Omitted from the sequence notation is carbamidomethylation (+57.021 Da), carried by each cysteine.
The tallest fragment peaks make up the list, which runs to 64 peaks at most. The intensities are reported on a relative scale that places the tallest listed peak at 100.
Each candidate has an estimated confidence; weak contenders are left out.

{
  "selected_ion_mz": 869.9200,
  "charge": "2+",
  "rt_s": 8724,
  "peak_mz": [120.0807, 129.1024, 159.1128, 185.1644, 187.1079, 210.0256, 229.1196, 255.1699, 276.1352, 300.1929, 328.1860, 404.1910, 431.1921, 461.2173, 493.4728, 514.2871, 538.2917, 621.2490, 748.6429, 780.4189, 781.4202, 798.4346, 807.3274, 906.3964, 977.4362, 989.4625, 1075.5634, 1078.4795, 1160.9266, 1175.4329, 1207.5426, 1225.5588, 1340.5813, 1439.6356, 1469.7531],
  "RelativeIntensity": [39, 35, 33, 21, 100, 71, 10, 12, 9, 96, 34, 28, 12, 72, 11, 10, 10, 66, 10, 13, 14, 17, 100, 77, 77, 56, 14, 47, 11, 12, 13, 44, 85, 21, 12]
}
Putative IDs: {"SVIVDFTAVWCGPCK": "99%"}
Modifications: only the fixed ones; Formula: C78H119N19O22S2; Monoisotopic mass: 1737.8218 Da; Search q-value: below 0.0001; Protein match: Thioredoxin-like protein (txl-1, G5EES9); Location: 23-37; Organism: Caenorhabditis elegans; Observed mass: 1737.825 Da; Residues whose order the peaks leave open: S1-V2, P13-K15
Fragment matches: 120.08: imm(F), 129.10: y1-18, 159.11: a2, 187.11: b2, 300.19: b3, 328.19: internal IVD, 404.19: y3, 461.22: y4, 514.29: b5, 621.25: y5, 807.33: y6, 906.40: y7, 977.44: y8, 1078.48: y9, 1207.54: y10-18, 1225.56: y10, 1340.58: y11, 1439.64: y12

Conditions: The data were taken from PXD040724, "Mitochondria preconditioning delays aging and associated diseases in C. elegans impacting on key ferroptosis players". Organism: Caenorhabditis elegans. Recorded for this sample: material: whole worms; extract: tryptic digest of worm lysate. Proteolysis was carried out with trypsin. Source instrument: Q Exactive.